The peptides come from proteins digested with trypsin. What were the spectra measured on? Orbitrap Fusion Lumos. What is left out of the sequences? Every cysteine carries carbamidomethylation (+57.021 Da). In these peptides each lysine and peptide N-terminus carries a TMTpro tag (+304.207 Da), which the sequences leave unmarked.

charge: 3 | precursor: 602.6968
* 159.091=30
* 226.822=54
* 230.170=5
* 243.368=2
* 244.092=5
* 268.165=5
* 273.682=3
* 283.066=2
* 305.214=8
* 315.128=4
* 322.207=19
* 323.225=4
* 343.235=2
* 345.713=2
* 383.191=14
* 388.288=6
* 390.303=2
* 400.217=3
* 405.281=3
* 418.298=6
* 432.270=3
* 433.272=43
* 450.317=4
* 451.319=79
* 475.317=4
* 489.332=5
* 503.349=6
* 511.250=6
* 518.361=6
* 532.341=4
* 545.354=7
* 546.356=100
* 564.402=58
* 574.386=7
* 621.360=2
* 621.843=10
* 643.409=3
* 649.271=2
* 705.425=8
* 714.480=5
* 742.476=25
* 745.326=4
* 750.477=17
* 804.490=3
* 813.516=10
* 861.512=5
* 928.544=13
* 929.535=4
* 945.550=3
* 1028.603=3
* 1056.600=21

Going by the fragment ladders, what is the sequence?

The precursor m/z of 602.6968 at charge 3+ translates to a neutral mass of 1805.069 Da.

The y-ion series, read from the C-terminus, with a start of 19.018 (water plus a proton):
y1 451.319: +432.301 = K(+304.21)
y2 564.402: +113.083 = L/I
y3 750.477: +186.075 = W
Whole peptide (MH+) minus the last y ion: 1055.60 = a stretch that the mass alone does not identify

The b ions, taken from the N-terminus, build up from a proton (1.007):
b1 433.272: +432.265 = Q with the terminal +304.21
b2 546.356: +113.084 = L/I
b3 643.409: +97.053 = P
b4 742.476: +99.067 = V
b5 813.516: +71.040 = A
b6 928.544: +115.028 = D
b7 1056.600: +128.056 = Q
From: last b ion; to: whole peptide (MH+ - H2O); difference: 731.47 = a stretch that the mass alone does not identify

This spectrum was matched to QIPVADQWLK, which has a computed mass of 1805.070 Da. The ladders do not distinguish L from I.

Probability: 99%
Identified fragments: 546.36 -> b2 | 451.32 -> y1 | 564.40 -> y2 | 433.27 -> b1 | 159.09 -> immonium W | 742.48 -> b4 | 1056.60 -> b7 | 750.48 -> y3 | 383.19 -> PVAD internal | 928.54 -> b6 | 813.52 -> b5 | 305.21 -> tag ion | 511.25 -> PVADQ internal | 518.36 -> a2 | 861.51 -> y4-NH3 | 268.17 -> PVA internal | 714.48 -> a4 | 244.09 -> DQ internal | 315.13 -> ADQ internal | 1028.60 -> a7 | 405.28 -> a1 | 643.41 -> b3